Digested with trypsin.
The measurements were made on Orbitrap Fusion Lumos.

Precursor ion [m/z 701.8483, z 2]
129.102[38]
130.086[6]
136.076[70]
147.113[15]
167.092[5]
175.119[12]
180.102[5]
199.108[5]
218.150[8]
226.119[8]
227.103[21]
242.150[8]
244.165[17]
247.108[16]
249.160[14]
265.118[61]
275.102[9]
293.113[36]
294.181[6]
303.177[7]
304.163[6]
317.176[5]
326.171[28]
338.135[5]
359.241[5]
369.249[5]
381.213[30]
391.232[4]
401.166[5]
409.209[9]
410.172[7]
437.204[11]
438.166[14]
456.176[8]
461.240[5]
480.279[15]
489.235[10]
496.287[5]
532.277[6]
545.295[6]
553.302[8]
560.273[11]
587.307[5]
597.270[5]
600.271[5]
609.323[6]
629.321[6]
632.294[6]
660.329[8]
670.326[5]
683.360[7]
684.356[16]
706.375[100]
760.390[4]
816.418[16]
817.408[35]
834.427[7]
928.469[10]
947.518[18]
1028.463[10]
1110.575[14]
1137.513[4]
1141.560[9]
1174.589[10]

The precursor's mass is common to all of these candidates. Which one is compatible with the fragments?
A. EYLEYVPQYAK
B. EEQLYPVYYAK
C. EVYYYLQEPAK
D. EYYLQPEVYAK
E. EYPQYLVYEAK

Candidate D, EYYLQPEVYAK. The number of matched b and y ions is 5 for A, 3 for B, 3 for C, 11 for D and 5 for E.

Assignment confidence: 0.99
Fragment assignments:
mz,ion
129.102,y1-H2O
130.086,y1-NH3
136.076,immonium Y
147.113,y1
199.108,internal PE-CO
218.150,y2
226.119,internal QP
227.103,internal PE
242.150,internal LQ
265.118,a2
275.102,b2-H2O
293.113,b2
326.171,internal PEV
381.213,y3
409.209,y7-NH3 2+
438.166,b3-H2O
456.176,b3
480.279,y4
489.235,internal PEVY
560.273,internal PEVYA
609.323,y5
706.375,y6
816.418,y7-H2O
817.408,y7-NH3
834.427,y7
947.518,y8
1110.575,y9